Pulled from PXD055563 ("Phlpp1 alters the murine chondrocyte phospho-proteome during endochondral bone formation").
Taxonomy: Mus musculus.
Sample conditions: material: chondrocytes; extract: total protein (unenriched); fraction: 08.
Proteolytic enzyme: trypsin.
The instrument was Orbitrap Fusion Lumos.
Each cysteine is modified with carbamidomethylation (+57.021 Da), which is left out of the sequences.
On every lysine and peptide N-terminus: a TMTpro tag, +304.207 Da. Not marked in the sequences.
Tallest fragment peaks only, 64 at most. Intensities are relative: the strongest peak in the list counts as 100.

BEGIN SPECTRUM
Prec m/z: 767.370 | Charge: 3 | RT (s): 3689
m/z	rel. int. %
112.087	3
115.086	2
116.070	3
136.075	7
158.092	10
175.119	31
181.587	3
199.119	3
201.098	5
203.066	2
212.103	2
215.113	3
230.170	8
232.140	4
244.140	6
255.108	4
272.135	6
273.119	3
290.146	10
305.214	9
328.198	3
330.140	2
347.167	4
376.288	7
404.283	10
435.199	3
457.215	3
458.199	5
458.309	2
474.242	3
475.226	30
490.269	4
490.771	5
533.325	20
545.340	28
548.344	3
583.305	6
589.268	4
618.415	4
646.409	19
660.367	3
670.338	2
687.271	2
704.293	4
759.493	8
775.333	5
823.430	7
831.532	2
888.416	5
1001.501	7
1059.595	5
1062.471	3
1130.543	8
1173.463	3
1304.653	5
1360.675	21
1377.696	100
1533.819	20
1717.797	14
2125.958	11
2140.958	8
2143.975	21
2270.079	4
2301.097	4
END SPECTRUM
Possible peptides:
- YDSSSTSSSDRYDSLLGR, 99%
Elemental formula: C89[13C]7H151N25[15N]2O38; Monoisotopic mass: 2299.0889 Da; Share of listed intensity explained: 26%; Cleavages seen: 9 of 17; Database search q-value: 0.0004; Species: Mus musculus; Precursor neutral mass: 2299.088 Da
Assigned peaks: 112.087 [imm R-17], 136.075 [imm Y], 158.092 [y1-17], 175.119 [y1], 215.113 [y2-17], 232.140 [y2], 305.214 [cleaved tag], 328.198 [y3-17], 435.199 [int(DRY)], 458.309 [y4], 490.269 [y8(2+)], 490.771 [y8(2+) 13C], 545.340 [y5], 583.305 [b2], 660.367 [y6], 670.338 [b3], 823.430 [y7], 1717.797 [y16]